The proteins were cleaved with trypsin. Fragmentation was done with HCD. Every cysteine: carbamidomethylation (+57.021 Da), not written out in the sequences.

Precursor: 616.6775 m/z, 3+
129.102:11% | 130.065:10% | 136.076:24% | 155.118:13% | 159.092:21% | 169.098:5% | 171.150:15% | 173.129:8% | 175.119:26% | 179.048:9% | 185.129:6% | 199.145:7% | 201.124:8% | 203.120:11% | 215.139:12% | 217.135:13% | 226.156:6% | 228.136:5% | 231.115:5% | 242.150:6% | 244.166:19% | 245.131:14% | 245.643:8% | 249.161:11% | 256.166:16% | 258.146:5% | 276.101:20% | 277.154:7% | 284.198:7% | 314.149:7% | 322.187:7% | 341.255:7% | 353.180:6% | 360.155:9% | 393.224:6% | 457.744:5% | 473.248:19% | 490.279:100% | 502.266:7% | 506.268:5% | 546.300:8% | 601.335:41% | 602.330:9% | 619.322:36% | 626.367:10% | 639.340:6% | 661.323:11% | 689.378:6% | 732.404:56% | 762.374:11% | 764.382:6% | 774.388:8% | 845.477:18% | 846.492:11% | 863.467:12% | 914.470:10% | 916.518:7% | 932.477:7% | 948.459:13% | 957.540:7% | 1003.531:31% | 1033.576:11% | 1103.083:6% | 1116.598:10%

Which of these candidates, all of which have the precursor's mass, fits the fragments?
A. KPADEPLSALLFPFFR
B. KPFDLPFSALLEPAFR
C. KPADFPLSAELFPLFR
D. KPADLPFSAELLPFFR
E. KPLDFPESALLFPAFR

Best fit: B

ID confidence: almost certain, 99%
What each peak is:
175.119  y1
322.187  y2
393.224  y3
490.279  y4
245.643  y4²⁺
619.322  y5
732.404  y6
845.477  y7
916.518  y8
226.156  b2
601.335  b5
932.477  b8
1003.531  b9
502.266  b9²⁺
1116.598  b10
473.248  y4-NH3
914.470  b8-H2O
457.744  b8-H2O²⁺
169.098  int(PA)
185.129  int(AL)
217.135  int(PF-CO)
245.131  int(PF)
360.155  int(PFD)